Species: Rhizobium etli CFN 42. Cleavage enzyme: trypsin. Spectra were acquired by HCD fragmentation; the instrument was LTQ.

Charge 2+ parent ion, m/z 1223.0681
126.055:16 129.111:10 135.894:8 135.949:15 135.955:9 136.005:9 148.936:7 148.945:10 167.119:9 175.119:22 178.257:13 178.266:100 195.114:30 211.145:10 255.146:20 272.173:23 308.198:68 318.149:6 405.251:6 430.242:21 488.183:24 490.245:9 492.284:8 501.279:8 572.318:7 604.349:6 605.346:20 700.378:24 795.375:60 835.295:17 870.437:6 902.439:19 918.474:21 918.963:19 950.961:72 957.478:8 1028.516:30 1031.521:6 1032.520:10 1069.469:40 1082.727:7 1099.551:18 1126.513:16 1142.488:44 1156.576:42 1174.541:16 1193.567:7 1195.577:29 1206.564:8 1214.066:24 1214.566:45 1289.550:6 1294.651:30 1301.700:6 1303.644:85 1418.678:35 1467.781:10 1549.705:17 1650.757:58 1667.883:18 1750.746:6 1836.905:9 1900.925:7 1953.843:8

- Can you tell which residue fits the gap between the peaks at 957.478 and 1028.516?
  The difference is 71.038, which corresponds to alanine (A), residue mass 71.037.

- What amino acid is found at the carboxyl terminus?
  R = arginine.

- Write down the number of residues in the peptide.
  Peptide length = 24 residues.

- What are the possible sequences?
  PPLPSGMDTMDFGAAQEQAASAPR
Estimated confidence: confident
Next best: none

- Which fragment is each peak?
  175.119 → y1 +R
272.173 → y2 +P
430.242 → y4 +SA
501.279 → y5 +A
572.318 → y6 +A
700.378 → y7 +Q
957.478 → y9 +QE
1028.516 → y10 +A
1099.551 → y11 +A
1156.576 → y12 +G
1303.644 → y13 +F
1418.678 → y14 +D
1549.705 → y15 +M
1650.757 → y16 +T
1953.843 → y19 +GMD
1069.469 → y21++ +PS
1174.541 → y23++ +PL
195.114 → b2 +PP
308.198 → b3 +L
405.251 → b4 +P
492.284 → b5 +S
795.375 → b8 +GMD
1142.488 → b11 +TMD
1289.550 → b12 +F
255.146 → y2-NH3
167.119 → a2
1214.066 → precursor-H2O++
211.145 → int PL
488.183 → int PSGMD
1214.566 → precursor-H2O++ isotope